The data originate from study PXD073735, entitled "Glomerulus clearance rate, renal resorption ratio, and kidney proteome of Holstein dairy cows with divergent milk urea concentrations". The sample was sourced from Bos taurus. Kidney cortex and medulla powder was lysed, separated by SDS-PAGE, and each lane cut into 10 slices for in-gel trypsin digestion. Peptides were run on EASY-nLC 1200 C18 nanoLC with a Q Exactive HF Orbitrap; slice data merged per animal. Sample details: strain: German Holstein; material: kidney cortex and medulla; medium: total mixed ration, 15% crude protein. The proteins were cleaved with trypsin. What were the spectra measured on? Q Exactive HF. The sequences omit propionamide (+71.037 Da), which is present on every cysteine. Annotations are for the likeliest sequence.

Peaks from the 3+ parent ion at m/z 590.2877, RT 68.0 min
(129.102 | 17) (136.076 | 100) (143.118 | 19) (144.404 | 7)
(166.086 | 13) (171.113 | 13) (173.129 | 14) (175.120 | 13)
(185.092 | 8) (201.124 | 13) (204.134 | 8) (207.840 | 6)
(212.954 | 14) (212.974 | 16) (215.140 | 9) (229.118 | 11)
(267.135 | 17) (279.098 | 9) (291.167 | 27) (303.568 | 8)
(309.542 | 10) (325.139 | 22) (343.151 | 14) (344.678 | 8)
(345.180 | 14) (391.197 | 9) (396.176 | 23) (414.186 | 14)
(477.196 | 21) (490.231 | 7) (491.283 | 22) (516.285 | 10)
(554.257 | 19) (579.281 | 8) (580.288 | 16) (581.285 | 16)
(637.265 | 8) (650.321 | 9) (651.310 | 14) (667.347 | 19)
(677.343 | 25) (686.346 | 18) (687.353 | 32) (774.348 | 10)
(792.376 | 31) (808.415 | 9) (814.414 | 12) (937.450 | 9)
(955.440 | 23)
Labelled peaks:
y1-H2O 129.10
immonium Y 136.08
y2 204.13
y3 291.17
internal TVSG 345.18
y5 491.28
b4 554.26
b5-NH3 650.32
b5 667.35
y7 677.34
y8 792.38
b6 814.41
y9 955.44
Candidates, best first:
1. DKYFLFYDGETVSGK: 0.99
Modifications: none
Theoretical neutral mass: 1767.8356 Da
Backbone bonds with an ion: 8 of 14
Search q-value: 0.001
Source protein: VPS26, retromer complex component B (VPS26B, A0AAA9S6K1)
Protein's organism: Bos taurus
Observed mass: 1767.841 Da
Stretches of unproven order: D1-F4, G9-E10, T11-V12, G14-K15